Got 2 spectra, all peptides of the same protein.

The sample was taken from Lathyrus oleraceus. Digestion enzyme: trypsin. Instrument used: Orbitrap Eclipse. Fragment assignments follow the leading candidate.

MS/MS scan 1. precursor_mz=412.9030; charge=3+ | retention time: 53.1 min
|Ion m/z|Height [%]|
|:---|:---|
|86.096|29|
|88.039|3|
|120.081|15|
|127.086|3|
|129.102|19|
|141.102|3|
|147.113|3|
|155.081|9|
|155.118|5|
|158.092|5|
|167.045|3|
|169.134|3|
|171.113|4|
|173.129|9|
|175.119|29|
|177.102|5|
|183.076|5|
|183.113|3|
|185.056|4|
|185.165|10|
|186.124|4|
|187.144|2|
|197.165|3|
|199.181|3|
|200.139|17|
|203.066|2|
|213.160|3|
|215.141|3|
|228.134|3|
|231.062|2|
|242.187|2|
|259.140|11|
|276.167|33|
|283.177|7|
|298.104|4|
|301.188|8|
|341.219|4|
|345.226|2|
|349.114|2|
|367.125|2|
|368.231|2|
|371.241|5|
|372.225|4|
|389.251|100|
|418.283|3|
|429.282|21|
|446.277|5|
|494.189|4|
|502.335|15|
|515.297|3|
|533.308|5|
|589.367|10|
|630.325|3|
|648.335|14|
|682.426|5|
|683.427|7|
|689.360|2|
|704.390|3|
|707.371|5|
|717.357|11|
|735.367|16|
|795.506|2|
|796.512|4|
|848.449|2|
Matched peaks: 175.119: y1, 276.167: y2, 389.251: y3, 502.335: y4, 589.367: y5, 704.390: y6, 242.187: b2, 446.277: b4, 533.308: b5, 648.335: b6, 735.367: b7, 848.449: b8, 158.092: y1-NH3, 259.140: y2-NH3, 371.241: y3-H2O, 372.225: y3-NH3, 186.124: y3-H2O 2+, 141.102: b3-H2O 2+, 515.297: b5-H2O, 630.325: b6-H2O, 717.357: b7-H2O, 418.283: a4, 707.371: a7, 171.113: LG internal, 185.056: SD-H2O internal, 187.144: IT-CO internal, 203.066: SD internal, 215.141: IT internal, 86.096: imm. L/I, 88.039: imm. D, 120.081: imm. F
Best candidate: KLGFSDSIITR (confidence 0.99)
Another precursor seems to contribute: NILVIGPVPGKK/3 at m/z 412.27, with 147.113: y1, 228.134: b2, 341.219: b3, 429.282: y4, 682.426: y7, 795.506: y8

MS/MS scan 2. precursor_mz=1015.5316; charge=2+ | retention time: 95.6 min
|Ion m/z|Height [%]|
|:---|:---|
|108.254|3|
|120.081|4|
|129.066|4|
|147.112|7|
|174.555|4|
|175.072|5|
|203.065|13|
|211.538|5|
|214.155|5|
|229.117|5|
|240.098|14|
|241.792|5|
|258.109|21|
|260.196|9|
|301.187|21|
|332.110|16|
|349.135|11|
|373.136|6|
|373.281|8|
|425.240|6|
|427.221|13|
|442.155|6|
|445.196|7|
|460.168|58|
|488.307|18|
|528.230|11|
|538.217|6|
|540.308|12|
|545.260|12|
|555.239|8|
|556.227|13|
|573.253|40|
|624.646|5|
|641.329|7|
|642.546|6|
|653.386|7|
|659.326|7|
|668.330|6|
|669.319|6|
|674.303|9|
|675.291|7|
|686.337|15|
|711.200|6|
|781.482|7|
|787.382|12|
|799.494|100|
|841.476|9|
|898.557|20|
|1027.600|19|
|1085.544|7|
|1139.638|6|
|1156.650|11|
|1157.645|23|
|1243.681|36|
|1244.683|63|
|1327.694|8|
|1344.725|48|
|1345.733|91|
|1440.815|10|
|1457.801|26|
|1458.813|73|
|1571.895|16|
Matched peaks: 147.112: y1, 260.196: y2, 373.281: y3, 488.307: y4, 799.494: y7, 898.557: y8, 1027.600: y9, 1156.650: y10, 1243.681: y11, 1344.725: y12, 1457.801: y13, 203.065: b2, 332.110: b3, 460.168: b4, 573.253: b5, 686.337: b6, 787.382: b7, 781.482: y7-H2O, 1139.638: y10-NH3, 1327.694: y12-NH3, 841.476: y15-NH3 2+, 442.155: b4-H2O, 555.239: b5-H2O, 556.227: b5-NH3, 668.330: b6-H2O, 669.319: b6-NH3, 175.072: a2, 545.260: a5, 229.117: EV internal, 240.098: EQ-H2O internal, 258.109: EQ internal, 373.136: DEQ internal, 427.221: EVPT internal, 653.386: PTIDLL internal
Best candidate: SDEQILTSEEVPTIDLLK (confidence 0.99)

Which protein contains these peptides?
Amine oxidase domain-containing protein (KIW84_015059, A0A9D5BPR0, Pisum sativum).

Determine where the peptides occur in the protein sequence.
SDEQILTSEEVPTIDLLK (173-190), KLGFSDSIITR (191-201).

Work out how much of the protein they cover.
29 of its 330 residues (9%).